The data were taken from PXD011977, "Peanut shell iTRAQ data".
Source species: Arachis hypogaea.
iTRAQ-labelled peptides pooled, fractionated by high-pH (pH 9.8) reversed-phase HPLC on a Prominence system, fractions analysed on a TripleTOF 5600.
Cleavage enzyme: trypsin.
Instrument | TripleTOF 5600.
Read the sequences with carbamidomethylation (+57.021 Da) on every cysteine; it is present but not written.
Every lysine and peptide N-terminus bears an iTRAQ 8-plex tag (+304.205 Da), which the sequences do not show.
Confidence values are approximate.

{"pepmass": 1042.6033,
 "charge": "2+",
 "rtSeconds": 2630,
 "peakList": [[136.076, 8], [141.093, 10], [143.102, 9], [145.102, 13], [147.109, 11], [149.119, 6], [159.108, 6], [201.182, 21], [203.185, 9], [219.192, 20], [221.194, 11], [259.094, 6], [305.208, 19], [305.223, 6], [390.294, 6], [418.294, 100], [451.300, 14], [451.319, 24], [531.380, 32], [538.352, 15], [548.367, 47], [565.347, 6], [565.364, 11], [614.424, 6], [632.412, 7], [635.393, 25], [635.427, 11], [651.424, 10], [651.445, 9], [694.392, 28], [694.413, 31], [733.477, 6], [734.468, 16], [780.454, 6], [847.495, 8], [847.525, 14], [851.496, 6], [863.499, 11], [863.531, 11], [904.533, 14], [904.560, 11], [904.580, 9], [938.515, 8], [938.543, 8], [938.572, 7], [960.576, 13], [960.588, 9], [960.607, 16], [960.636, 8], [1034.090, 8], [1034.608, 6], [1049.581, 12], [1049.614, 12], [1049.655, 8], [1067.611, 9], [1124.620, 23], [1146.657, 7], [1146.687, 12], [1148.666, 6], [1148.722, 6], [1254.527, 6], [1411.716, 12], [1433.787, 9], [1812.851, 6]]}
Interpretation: ILTTNLWSAELSK (confidence 70%); alternatively IITTNIWSAELSK (confidence 30%)
Ion assignments for the leading candidate: cleaved tag at 305.208; a1 at 390.294; b1 at 418.294; y1 at 451.319; b2 at 531.380; y2 at 538.352; b3-H2O at 614.424; b3 at 632.412; y3 at 651.424; b4 at 733.477; y4 at 780.454; b5 at 847.525; y5 at 851.496; y6 at 938.543; b6 at 960.607; prec-NH3(2+) at 1034.090; prec-NH3(2+)+i at 1034.608; y7 at 1124.620; b7 at 1146.687; b10 at 1433.787
Likely co-fragmented peptide: LFEPIYDQTDGGDGYVSVEVSPK/3 at m/z 1041.86, with y2 at 548.367; b2 at 565.364; y3 at 635.393; b3 at 694.413; y4 at 734.468; y5 at 863.499; b5 at 904.533; y7 at 1049.614; b6 at 1067.611; y8 at 1148.666; b14 at 1812.851